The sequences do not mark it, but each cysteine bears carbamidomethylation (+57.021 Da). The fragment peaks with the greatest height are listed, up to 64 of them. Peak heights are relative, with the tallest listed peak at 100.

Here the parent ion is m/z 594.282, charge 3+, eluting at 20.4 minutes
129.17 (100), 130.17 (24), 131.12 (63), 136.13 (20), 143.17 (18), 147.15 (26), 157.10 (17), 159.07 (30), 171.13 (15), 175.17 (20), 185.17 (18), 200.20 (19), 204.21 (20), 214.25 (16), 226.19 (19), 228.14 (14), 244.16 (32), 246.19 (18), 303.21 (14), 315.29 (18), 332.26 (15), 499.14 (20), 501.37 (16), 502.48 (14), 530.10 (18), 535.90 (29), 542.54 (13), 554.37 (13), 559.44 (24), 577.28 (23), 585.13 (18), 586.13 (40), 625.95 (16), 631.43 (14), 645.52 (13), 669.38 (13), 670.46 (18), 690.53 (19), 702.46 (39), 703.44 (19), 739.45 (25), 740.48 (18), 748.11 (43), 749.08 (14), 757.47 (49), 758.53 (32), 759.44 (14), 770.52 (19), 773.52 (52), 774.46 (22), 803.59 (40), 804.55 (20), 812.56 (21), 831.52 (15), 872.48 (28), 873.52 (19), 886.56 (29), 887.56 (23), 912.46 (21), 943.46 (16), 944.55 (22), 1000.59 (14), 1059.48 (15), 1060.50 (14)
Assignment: SAQDESYKDPTNLQGK (99%)
Monoisotopic mass: 1779.8275 Da
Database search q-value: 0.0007
Source protein: Spectrin alpha chain (A0A913XIN2)
Precursor neutral mass: 1779.824 Da
Peaks accounted for: [(129.17, "y1-H2O"), (131.12, "a2"), (757.47, "y7"), (748.11, "y13++"), (159.07, "b2"), (872.48, "y8"), (147.15, "y1"), (559.44, "y5"), (204.21, "y2"), (136.13, "immonium Y"), (873.52, "y8 isotope"), (690.53, "y12++"), (625.95, "y11++"), (332.26, "y3"), (1000.59, "y9")]

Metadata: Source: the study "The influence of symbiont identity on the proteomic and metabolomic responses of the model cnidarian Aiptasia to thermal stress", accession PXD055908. The analysed material came from Exaiptasia diaphana. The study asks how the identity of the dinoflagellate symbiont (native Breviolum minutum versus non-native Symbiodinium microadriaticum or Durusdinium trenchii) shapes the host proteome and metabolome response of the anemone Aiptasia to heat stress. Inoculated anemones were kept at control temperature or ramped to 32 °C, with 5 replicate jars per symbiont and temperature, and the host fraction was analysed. Experimental condition: material: host tissue fraction (symbionts removed). Protease for the digest: trypsin. Acquired on Orbitrap Fusion Lumos with HCD. Expect fragment mass errors of up to 0.5 m/z.